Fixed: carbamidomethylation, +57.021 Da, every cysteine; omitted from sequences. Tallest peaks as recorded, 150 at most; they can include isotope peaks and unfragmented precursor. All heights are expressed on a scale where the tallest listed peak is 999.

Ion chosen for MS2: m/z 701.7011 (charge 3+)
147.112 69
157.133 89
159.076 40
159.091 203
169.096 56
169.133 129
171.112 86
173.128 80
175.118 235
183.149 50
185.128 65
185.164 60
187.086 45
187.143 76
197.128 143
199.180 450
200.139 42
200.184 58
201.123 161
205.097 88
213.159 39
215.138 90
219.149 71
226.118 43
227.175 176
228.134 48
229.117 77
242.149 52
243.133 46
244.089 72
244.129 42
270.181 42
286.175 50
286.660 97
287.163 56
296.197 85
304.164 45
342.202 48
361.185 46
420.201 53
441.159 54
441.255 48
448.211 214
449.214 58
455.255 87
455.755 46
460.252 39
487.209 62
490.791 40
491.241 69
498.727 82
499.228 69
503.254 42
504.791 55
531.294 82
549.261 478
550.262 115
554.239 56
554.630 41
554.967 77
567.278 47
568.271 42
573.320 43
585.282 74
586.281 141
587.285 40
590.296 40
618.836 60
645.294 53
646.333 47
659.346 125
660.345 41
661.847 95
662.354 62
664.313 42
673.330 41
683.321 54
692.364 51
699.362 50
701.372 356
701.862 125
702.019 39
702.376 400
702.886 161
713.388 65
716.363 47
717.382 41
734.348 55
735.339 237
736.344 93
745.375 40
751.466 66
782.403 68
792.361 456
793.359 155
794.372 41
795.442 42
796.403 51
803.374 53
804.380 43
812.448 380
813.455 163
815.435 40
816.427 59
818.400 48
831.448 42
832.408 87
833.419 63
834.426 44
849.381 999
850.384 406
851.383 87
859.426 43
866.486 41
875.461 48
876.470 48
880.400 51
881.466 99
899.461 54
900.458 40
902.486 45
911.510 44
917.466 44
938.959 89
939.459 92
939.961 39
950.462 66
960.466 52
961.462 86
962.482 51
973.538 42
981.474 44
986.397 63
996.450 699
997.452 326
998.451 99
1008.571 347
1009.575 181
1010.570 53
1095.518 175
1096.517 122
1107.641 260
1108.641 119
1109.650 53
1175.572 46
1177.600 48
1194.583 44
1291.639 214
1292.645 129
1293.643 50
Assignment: LIDQDKVPVVFGGWTSAS(+27.99)R - 70%; alternatively LIDQDKVPVVFGGWTS(+27.99)ASR - 20%
The fragments leave the site open.
Precursor neutral mass: 2102.081 Da
Annotation (best match): [(175.12, "y1"), (361.19, "y3"), (448.21, "y4"), (549.26, "y5"), (735.34, "y6"), (792.36, "y7"), (849.38, "y8"), (996.45, "y9"), (498.73, "y9²⁺"), (1095.52, "y10"), (1194.58, "y11"), (1291.64, "y12"), (938.96, "y17²⁺"), (227.18, "b2"), (342.20, "b3"), (585.28, "b5"), (713.39, "b6"), (812.45, "b7"), (455.26, "b8²⁺"), (1008.57, "b9"), (504.79, "b9²⁺"), (1107.64, "b10"), (567.28, "b5-H2O"), (199.18, "a2"), (159.08, "int. SA"), (169.13, "int. VP-CO"), (197.13, "int. VP"), (201.12, "int. ID-CO"), (205.10, "int. FG"), (229.12, "int. ID"), (244.13, "int. DK"), (296.20, "int. VPV"), (304.16, "int. VFG"), (487.21, "int. DQDK"), (159.09, "immonium W"), (200.18, "a2 iso1"), (449.21, "y4 iso1"), (455.76, "b8²⁺ iso1"), (499.23, "y9²⁺ iso1"), (550.26, "y5 iso1"), (736.34, "y6 iso1"), (793.36, "y7 iso1"), (813.46, "b7 iso1"), (850.38, "y8 iso1"), (851.38, "y8 iso2"), (939.46, "y17²⁺ iso1"), (939.96, "y17²⁺ iso2"), (997.45, "y9 iso1"), (998.45, "y9 iso2"), (1009.58, "b9 iso1"), (1010.57, "b9 iso2"), (1096.52, "y10 iso1"), (1108.64, "b10 iso1"), (1109.65, "b10 iso2"), (1292.65, "y12 iso1"), (1293.64, "y12 iso2")]

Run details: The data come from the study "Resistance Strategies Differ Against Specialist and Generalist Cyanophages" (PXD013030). Experimental condition: organism: Synechococcus; treatment: cyanophage infection. The protease used was trypsin. MS2 spectra: HCD, acquired on Q Exactive.